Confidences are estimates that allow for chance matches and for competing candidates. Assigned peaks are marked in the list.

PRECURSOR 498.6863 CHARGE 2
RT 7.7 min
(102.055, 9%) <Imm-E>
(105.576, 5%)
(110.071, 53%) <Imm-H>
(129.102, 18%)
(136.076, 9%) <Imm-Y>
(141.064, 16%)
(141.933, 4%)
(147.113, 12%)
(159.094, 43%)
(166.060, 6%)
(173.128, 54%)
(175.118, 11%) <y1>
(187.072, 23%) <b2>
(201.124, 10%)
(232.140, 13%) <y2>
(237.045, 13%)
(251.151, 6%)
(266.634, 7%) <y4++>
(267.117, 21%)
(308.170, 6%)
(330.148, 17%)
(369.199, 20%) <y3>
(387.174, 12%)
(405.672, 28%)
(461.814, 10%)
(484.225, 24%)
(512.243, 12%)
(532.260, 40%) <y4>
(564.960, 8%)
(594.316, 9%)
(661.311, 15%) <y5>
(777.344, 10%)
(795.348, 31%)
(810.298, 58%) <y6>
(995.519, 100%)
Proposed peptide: GEC[Methylthio]EYHGR [secure, 99%]
Formula: C39H57N13O14S2
Calculated mass: 995.3589 Da
Error: -0.9 ppm
Bond coverage: 6 of 7
Order not shown by the fragments: G1-E2

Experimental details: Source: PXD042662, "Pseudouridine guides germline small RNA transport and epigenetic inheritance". The sample was sourced from Arabidopsis thaliana. Protein cleavage by trypsin. MS/MS acquired on Orbitrap Exploris 480.